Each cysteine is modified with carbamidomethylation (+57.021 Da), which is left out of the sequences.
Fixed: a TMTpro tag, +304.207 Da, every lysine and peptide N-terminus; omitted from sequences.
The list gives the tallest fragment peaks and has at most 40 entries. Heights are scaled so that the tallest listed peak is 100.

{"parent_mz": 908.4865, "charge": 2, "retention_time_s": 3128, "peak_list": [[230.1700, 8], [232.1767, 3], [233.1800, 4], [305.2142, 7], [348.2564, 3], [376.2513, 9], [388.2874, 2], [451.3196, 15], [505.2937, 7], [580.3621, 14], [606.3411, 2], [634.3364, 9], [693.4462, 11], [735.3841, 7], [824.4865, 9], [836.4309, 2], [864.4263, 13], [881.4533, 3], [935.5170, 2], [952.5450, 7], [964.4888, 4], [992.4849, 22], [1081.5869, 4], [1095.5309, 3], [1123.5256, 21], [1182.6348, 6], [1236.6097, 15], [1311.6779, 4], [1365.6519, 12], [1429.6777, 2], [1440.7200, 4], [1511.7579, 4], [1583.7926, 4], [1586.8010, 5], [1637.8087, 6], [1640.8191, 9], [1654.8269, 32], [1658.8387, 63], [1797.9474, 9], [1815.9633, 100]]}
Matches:
1. AEETEQMIEK - confident
Chemical formula: C65[13C]14H132N14[15N]4O27S | Mass error: +0.2 ppm | Share of listed intensity explained: 67% | Bonds covered: 9 of 9
Peak labels:
mz,ion
305.2142,whole tag
348.2564,a1
376.2513,b1
451.3196,y1
505.2937,b2
580.3621,y2
606.3411,a3
634.3364,b3
693.4462,y3
735.3841,b4
824.4865,y4
836.4309,a5
864.4263,b5
935.5170,y5-NH3
952.5450,y5
964.4888,a6
992.4849,b6
1081.5869,y6
1095.5309,a7
1123.5256,b7
1182.6348,y7
1236.6097,b8
1311.6779,y8
1365.6519,b9
1440.7200,y9
1815.9633,prec

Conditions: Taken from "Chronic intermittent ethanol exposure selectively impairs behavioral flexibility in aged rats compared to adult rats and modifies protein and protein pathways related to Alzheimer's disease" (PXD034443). This one is from Rattus norvegicus. Conditions of this sample: material: hippocampus; time: aged (70 weeks old at start); tmt mix: ethanol gavage and water gavage rats; fraction: 11. For digestion, trypsin was used. Mass spectrometer used: Q Exactive HF.